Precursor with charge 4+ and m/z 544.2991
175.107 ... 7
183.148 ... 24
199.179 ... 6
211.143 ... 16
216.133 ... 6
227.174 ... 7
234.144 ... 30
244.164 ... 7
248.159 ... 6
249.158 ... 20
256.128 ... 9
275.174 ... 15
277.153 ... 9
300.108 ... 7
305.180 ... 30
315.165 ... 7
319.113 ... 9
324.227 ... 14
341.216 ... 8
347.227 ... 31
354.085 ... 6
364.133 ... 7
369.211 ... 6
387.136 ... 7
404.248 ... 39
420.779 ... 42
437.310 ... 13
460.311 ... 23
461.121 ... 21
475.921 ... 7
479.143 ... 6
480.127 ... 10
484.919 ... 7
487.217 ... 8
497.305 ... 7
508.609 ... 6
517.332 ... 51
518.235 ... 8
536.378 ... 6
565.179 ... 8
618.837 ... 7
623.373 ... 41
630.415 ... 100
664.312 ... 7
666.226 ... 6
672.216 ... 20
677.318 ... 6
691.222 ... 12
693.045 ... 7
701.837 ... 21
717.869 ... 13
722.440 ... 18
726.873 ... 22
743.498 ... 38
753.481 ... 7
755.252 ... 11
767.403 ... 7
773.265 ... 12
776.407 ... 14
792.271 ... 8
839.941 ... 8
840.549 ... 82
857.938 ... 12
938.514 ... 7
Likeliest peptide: PGTIKPHTKFESEVYILSK (99%)
PTMs: none | Bonds covered: 10 of 18 | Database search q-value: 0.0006 | Observed mass: 2173.167 Da
Matched peaks: 216.13 [y2-H2O] | 234.14 [y2] | 249.16 [b5(2+)] | 256.13 [b3] | 341.22 [a4] | 347.23 [y3] | 369.21 [b4] | 460.31 [y4] | 484.92 [b13(3+)] | 497.31 [b5] | 618.84 [b11(2+)] | 623.37 [y5] | 693.05 [y18(3+)] | 717.87 [b13-H2O(2+)] | 722.44 [y6] | 726.87 [b13(2+)] | 767.40 [b14-H2O(2+)] | 776.41 [b14(2+)] | 857.94 [b15(2+)] | 938.51 [y8]

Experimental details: Enzyme used for proteolysis: trypsin. Peptides were fragmented with HCD and the spectra were recorded on Orbitrap Fusion Lumos.